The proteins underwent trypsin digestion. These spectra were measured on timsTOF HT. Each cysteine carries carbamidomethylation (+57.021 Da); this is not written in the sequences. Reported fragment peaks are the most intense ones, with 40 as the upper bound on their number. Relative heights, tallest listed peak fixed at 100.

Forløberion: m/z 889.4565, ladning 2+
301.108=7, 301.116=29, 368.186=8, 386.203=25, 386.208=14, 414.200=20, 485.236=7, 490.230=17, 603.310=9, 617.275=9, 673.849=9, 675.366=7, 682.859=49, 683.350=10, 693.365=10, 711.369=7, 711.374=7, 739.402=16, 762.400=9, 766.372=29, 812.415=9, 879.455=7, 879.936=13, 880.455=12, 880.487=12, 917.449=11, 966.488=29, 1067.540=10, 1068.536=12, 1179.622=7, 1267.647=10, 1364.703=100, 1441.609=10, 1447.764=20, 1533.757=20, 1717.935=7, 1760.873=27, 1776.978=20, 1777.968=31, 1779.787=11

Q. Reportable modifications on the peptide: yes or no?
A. No modification to report.

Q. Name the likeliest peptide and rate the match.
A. GENLPSLTSLYLDNNK [near certain]

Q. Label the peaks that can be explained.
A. 301.116 [b3] | 386.203 [a4] | 414.200 [b4] | 490.230 [y4] | 603.310 [y5] | 673.849 [y12-H2O 2+] | 682.859 [y12 2+] | 693.365 [b7-H2O] | 711.369 [b7] | 739.402 [y13 2+] | 766.372 [y6] | 812.415 [b8] | 879.455 [y7] | 880.455 [parent-H2O 2+] | 966.488 [y8] | 1067.540 [y9] | 1068.536 [y9 M+1] | 1267.647 [y11] | 1364.703 [y12]

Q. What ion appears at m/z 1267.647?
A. The m/z 1267.647 peak is y11, meaning the last 11 residues (SLTSLYLDNNK), charge 1+.

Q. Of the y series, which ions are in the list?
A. y4, y5, y6, y7, y8, y9, y11, y12 and y13.

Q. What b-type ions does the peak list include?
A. b3, b4, b7 and b8.

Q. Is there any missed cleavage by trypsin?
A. No missed cleavages.